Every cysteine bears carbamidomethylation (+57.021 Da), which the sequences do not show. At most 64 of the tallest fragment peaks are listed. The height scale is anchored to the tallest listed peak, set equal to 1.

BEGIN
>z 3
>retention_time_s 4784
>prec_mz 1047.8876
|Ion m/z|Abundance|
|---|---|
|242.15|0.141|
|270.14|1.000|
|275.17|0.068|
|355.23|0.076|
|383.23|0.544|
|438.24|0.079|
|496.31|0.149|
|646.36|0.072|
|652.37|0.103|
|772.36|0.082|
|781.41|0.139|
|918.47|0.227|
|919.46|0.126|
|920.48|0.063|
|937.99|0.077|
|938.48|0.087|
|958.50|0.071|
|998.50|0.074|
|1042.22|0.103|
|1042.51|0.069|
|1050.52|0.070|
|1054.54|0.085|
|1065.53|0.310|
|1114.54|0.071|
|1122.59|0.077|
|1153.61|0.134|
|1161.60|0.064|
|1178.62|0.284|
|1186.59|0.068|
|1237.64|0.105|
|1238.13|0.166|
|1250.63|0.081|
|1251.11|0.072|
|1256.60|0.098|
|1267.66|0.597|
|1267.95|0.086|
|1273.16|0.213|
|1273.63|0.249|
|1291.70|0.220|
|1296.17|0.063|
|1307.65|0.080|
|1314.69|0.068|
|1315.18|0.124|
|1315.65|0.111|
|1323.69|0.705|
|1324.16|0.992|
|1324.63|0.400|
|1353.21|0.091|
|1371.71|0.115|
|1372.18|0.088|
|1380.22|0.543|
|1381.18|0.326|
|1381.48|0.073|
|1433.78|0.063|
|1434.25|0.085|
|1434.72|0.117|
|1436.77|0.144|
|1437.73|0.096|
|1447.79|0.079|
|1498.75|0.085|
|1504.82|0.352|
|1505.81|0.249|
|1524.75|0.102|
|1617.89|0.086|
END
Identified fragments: b2 (270.14), y23 2+ (1323.69), b11 (1267.66), b3 (383.23), y24 2+ (1380.22), y13 (1504.82), y8 (1065.53), y9 (1178.62), y7 (918.47), y10 (1291.70), y22 2+ (1273.16), b4 (496.31), y25 2+ (1436.77), a2 (242.15), y6 (781.41), b10 (1153.61), y23-NH3 2+ (1315.18), y24-NH3 2+ (1371.71), y21 2+ (1237.64), precursor-NH3 3+ (1042.22), y5 (652.37), b13 (1524.75), y14 (1617.89), b9 (1054.54), b25 2+ (1434.25), b11-NH3 (1250.63), y3 (438.24), y12 (1447.79), y16 2+ (937.99), y19 2+ (1122.59), a3 (355.23), y10 2+ (646.36), y23-H2O 2+ (1314.69), y2 (275.17), y9-NH3 (1161.60), y24 3+ (920.48), b23 2+ (1296.17)
Best candidate: [Formyl]-QLLLTADDRVNPCIGGVILFHETLYQK - 90%
Calculated monoisotopic mass: 3140.6329 Da | Mass error: +2.6 ppm | Backbone bonds with an ion: 21 of 26 | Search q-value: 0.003 | Stretches of unproven order: Q1-L2, P12-C13, G16-V17, Q26-K27

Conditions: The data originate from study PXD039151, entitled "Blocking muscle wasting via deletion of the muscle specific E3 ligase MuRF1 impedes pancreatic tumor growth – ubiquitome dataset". organism=Mus musculus. Proteolysis: trypsin. How were the spectra acquired? On Orbitrap Fusion Lumos, using HCD.